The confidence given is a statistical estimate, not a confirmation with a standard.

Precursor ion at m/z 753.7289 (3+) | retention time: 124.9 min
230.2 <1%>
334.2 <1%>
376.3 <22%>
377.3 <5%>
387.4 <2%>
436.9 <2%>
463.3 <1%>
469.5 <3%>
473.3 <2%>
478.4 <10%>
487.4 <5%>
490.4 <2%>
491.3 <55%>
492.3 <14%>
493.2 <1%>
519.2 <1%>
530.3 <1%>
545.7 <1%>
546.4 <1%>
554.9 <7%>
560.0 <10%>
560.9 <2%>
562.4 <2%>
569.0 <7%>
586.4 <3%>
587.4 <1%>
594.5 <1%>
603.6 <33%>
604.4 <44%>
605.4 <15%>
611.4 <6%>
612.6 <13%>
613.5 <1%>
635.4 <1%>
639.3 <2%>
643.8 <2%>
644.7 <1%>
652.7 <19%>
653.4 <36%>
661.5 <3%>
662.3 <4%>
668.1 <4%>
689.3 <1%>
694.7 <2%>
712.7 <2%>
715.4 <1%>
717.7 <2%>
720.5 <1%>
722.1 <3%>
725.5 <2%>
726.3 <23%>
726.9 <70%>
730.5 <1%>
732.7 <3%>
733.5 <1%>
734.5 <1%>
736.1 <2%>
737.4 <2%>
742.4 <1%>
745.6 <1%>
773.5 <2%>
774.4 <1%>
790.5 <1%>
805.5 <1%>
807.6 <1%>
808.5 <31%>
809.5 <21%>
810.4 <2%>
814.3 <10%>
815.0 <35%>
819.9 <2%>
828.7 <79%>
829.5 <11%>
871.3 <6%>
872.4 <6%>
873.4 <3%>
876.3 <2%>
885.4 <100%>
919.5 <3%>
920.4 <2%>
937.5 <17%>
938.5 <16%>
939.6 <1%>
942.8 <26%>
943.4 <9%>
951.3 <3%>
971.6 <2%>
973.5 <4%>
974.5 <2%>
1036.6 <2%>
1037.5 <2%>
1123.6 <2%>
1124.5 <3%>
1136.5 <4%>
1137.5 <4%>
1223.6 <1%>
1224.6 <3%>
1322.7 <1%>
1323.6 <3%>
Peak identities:
y1: 376.3
y2: 491.3
y3: 604.4
y5: 808.5
y6: 937.5
y7: 1036.6
y8: 1123.6
y10^2+: 694.7
b5: 773.5
b5^2+: 387.4
b7: 973.5
b7^2+: 487.4
b8: 1136.5
b8^2+: 569.0
b9^2+: 612.6
b10: 1322.7
b11^2+: 726.3
b13^2+: 828.7
b14^2+: 885.4
b15^2+: 942.8
y3-18: 586.4
y6-18: 919.5
b7-18^2+: 478.4
b8-18^2+: 560.0
b9-18^2+: 603.6
b10-18^2+: 652.7
y1 M+1: 377.3
y2 M+1: 492.3
y3-18 M+1: 587.4
y3 M+1: 605.4
b5 M+1: 774.4
b7 M+1: 974.5
Candidate peptides:
1. [+229.1629]-HYAGDVTYSVEGFIDK[+229.1629] - confident, 99%
Formula: C98[13C]8H157N21[15N]2O31
Precursor mass error: +1.1 ppm
Protein match: Unconventional myosin-Ig (MYO1G, B0I1T2)
Position in protein: 519-534
Species: Homo sapiens
Measured neutral mass: 2258.165 Da

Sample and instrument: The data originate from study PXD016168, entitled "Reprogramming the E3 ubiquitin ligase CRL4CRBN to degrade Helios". Sample origin: Homo sapiens. Conditions of this sample: run type: fraction series; strain: Jurkat; material: cells; health: T-cell acute lymphoblastic leukemia cell line; time: 4 hours; tmt channels: vehicle (DMSO) x3, ALV1 1 µM, ALV2 1 µM; fraction: 6. Proteins were cut into peptides with trypsin. Precursors were fragmented using CID; instrument: Orbitrap Fusion Lumos. The fragment scans are low resolution (about ±0.5 m/z).